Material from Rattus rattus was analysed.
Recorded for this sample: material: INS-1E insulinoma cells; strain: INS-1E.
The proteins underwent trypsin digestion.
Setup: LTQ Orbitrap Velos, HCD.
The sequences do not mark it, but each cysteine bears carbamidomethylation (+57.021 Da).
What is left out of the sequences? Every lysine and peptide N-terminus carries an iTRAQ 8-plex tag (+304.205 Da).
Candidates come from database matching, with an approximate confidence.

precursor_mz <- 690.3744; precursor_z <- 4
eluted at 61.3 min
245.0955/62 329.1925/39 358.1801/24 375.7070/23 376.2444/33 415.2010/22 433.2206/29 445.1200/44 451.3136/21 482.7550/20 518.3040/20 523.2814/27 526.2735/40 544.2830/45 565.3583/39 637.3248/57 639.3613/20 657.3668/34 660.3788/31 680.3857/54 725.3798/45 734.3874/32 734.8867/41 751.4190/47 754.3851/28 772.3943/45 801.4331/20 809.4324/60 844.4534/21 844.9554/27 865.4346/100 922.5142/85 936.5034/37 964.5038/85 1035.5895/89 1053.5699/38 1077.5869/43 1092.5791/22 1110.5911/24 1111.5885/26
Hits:
1) AM[Oxidation]NLDVLLTPM[Oxidation]LGPALDLNTPGR [99%]
Modified residues: oxidation on M2 and oxidation on M11
Molecular formula: C113[13C]7H204N31[15N]O37S2
Calculated mass: 2757.4712 Da
Matched intensity: 62%
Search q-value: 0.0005
Protein: Fatty-acid amide hydrolase 1 (Faah, P97612)
Order taken from the database: L4-D5, L8-T9, P10-L12, P14-L16, N19-T20, P21-R23
Fragment annotation: 245.0955 is int. PM[Oxidation] | 329.1925 is y3+ | 358.1801 is int. PM[Oxidation]L | 376.2444 is b1+ | 415.2010 is int. PM[Oxidation]LG | 523.2814 is b2+ | 526.2735 is y5-H2O+ | 544.2830 is y5+ | 637.3248 is b3+ | 639.3613 is y6-H2O+ | 657.3668 is y6+ | 725.3798 is y14-H2O++ | 734.3874 is y14++ | 734.8867 is y14++ isotope | 754.3851 is y7-H2O+ | 772.3943 is y7+ | 801.4331 is b5-CH4SO+ | 865.4346 is b5+ | 936.5034 is a6+ | 964.5038 is b6+ | 1053.5699 is y10+ | 1077.5869 is b7+ | 1092.5791 is y11-H2O+ | 1110.5911 is y11+ | 1111.5885 is y11+ isotope